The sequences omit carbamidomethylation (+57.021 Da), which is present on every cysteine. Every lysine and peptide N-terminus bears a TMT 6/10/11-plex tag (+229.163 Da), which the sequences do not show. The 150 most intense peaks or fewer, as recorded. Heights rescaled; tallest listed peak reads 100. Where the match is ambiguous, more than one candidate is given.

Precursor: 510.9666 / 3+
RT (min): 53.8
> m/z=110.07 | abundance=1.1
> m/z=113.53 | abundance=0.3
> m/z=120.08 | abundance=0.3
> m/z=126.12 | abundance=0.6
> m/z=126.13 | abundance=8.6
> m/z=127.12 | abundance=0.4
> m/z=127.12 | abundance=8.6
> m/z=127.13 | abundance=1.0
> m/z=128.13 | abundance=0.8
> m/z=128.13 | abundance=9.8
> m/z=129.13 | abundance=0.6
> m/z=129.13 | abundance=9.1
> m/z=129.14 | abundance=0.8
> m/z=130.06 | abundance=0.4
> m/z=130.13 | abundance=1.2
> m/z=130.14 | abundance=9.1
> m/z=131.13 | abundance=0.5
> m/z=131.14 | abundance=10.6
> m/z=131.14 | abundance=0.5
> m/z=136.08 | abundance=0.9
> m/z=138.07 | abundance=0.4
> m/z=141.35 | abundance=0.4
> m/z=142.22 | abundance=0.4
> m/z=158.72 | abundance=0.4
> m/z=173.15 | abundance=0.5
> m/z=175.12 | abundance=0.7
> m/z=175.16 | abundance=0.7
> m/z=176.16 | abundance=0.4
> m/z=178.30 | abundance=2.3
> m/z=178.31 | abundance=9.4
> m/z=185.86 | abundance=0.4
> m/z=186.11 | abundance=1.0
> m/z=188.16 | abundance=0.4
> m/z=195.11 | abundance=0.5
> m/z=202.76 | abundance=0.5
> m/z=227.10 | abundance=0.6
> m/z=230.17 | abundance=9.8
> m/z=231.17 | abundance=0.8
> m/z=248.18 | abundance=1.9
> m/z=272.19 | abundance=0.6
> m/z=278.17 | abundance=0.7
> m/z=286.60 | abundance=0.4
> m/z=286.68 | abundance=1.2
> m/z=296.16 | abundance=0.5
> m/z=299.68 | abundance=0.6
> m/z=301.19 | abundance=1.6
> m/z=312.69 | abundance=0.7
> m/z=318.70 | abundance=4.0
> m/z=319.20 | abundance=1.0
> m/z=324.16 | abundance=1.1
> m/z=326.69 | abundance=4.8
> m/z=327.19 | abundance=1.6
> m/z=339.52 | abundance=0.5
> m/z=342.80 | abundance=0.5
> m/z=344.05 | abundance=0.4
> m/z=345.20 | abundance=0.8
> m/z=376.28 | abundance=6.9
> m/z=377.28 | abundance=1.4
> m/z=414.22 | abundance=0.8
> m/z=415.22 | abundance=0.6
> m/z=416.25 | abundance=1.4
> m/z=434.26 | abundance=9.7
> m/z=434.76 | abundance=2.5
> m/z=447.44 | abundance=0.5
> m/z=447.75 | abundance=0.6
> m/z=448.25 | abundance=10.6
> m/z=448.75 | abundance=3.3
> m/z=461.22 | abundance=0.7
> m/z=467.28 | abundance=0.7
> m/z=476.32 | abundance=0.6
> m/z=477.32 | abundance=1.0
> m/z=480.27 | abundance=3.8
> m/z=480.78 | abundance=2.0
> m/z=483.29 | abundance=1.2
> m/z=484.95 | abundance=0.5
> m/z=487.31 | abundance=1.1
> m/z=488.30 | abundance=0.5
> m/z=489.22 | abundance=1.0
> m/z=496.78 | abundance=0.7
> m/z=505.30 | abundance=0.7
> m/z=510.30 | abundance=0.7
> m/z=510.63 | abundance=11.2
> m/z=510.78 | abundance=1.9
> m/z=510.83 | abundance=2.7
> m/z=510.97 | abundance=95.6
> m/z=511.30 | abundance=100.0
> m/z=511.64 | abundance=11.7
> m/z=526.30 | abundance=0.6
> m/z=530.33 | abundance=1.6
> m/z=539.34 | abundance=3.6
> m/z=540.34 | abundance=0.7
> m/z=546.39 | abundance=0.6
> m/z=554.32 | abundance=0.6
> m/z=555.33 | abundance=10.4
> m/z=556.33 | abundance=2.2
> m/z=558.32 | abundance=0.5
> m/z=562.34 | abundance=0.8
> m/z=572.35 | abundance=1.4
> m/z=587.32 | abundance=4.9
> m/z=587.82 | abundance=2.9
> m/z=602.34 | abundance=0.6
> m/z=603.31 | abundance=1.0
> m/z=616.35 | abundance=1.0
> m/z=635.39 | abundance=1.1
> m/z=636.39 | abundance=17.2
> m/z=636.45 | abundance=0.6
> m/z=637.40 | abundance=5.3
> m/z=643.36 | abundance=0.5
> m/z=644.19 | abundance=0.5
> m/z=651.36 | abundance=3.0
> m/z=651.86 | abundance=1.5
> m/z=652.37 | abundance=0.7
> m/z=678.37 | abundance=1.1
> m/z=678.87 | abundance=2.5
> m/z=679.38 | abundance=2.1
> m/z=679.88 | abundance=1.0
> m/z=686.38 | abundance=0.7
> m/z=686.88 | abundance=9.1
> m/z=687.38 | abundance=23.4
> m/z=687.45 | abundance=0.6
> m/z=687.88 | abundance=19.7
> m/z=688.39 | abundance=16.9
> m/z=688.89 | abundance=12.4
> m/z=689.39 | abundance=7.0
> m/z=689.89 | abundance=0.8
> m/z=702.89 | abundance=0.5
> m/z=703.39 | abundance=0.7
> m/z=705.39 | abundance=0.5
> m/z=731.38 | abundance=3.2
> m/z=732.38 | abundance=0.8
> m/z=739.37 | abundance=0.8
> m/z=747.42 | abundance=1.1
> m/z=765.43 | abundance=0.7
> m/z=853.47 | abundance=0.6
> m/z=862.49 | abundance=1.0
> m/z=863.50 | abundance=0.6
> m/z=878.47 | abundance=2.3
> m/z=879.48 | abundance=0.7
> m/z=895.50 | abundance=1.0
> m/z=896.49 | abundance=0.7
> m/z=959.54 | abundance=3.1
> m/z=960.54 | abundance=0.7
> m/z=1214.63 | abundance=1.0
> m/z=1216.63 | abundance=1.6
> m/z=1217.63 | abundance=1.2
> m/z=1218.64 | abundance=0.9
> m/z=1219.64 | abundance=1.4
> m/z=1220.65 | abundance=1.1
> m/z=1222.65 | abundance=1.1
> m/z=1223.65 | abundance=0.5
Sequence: WRPPEPYK [firm, 99%]
Formula: C68[13C]8H113N15[15N]2O16 | Calculated mass: 1529.8760 Da | Precursor error: +1.3 ppm | Bond coverage: 7 of 7 | Precursor neutral mass: 1529.878 Da | Residues whose order the peaks leave open: none
Fragment ions:
reporter ion: 126.12
reporter ion: 126.13
reporter ion: 127.12
reporter ion: 127.12
reporter ion: 127.13
reporter ion: 128.13
reporter ion: 128.13
reporter ion: 129.13
reporter ion: 129.13
reporter ion: 129.14
reporter ion: 130.13
reporter ion: 130.14
reporter ion: 131.13
reporter ion: 131.14
reporter ion: 131.14
imm Y: 136.08
intact tag: 230.17
intact tag isotope: 231.17
b2-NH3++: 278.17
b2++: 286.68
y3++: 318.70
y3++ isotope: 319.20
PPE internal: 324.16
b3-NH3++: 326.69
b3-NH3++ isotope: 327.19
y1: 376.28
y1 isotope: 377.28
b1: 416.25
b5++: 448.25
b5++ isotope: 448.75
y6++: 480.27
y6++ isotope: 480.78
b6++: 496.78
parent-NH3+++: 505.30
parent+++: 510.97
parent+++ isotope: 511.30
parent+++ 2nd isotope: 511.64
y2: 539.34
y2 isotope: 540.34
b2-NH3: 555.33
b2-NH3 isotope: 556.33
y7++: 558.32
b2: 572.35
y3: 636.39
y3 isotope: 637.40
y4-H2O: 747.42
y4: 765.43
y5: 862.49
y5 isotope: 863.50
b5-NH3: 878.47
b5-NH3 isotope: 879.48
b5: 895.50
y6: 959.54
y6 isotope: 960.54

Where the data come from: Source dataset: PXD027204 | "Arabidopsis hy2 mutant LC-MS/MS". The sample material stems from Arabidopsis thaliana. Sample details: strain: Col-4; material: seedlings; genotype: wild type; medium: half-strength Murashige and Skoog, 1% sucrose, agar; fraction: 5. Cleaved with trypsin. Tandem mass spectra were obtained on Orbitrap Fusion Lumos by means of HCD fragmentation.